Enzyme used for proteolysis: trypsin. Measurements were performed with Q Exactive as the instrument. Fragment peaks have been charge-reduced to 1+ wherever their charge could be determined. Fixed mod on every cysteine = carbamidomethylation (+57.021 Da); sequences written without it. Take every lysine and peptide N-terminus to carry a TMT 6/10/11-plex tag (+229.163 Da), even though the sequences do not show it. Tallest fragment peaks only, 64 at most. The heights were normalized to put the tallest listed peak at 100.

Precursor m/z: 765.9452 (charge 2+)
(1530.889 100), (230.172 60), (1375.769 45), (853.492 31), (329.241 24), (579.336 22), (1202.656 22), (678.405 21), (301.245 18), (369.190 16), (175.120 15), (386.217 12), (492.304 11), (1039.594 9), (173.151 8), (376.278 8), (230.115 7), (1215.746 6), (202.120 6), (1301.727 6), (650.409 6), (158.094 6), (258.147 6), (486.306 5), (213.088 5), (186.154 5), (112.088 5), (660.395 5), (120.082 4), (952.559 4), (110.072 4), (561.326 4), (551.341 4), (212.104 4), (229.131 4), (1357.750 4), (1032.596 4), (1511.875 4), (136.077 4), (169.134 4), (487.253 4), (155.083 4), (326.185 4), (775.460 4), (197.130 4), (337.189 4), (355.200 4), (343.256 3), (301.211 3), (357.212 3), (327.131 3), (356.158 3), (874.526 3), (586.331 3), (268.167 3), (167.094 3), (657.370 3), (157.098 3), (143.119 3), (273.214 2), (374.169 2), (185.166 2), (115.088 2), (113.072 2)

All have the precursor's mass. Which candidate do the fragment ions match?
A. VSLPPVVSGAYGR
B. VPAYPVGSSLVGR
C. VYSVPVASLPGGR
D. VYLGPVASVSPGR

C

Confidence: 99%
Assignments: 112.088 imm. R-NH3; 136.077 imm. Y; 158.094 y1-NH3; 175.120 y1; 212.104 internal-PGG; 230.172 intact tag; 258.147 internal-VAS; 268.167 internal-PVA; 301.245 a1; 329.241 b1; 355.200 internal-PVAS; 369.190 y4-NH3; 386.217 y4; 492.304 b2; 551.341 a3; 561.326 b3-H2O; 579.336 b3; 586.331 y6; 650.409 a4; 657.370 y7; 660.395 b4-H2O; 678.405 b4; 775.460 b5; 853.492 y9; 874.526 b6; 952.559 y10; 1032.596 b8; 1039.594 y11; 1202.656 y12; 1530.889 prec